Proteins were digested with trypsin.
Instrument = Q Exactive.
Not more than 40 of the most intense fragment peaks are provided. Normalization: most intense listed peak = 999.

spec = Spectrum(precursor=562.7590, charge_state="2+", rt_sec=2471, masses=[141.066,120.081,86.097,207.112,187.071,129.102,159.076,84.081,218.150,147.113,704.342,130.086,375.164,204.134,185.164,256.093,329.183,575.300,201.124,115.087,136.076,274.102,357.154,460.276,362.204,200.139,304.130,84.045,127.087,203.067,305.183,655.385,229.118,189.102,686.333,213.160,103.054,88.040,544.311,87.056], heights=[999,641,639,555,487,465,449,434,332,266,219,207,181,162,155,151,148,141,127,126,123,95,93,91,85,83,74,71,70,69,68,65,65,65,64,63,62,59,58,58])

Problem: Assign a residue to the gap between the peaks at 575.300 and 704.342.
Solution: The observed gap, 129.042, agrees with the residue mass of glutamate (E), 129.043.

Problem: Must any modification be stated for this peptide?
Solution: No.

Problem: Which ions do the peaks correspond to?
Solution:
147.11 → y1
218.15 → y2
460.28 → y4
575.30 → y5
704.34 → y6
187.07 → b2
274.10 → b3
129.10 → y1-H2O
130.09 → y1-NH3
200.14 → y2-H2O
201.12 → y2-NH3
329.18 → y3-H2O
686.33 → y6-H2O
256.09 → b3-H2O
159.08 → a2
203.07 → int. DS
229.12 → int. DL
84.05 → E-H2O immonium
84.08 → K-NH3 immonium
86.10 → L/I immonium
88.04 → D immonium
120.08 → F immonium

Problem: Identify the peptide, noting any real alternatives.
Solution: ADSFEDLEAK - 0.99

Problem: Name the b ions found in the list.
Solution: b2 and b3.

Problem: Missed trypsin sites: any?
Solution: There are none.

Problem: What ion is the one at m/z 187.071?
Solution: The peak at m/z 187.071 is assigned to b2, which represents the first 2 residues (AD), charge 1+.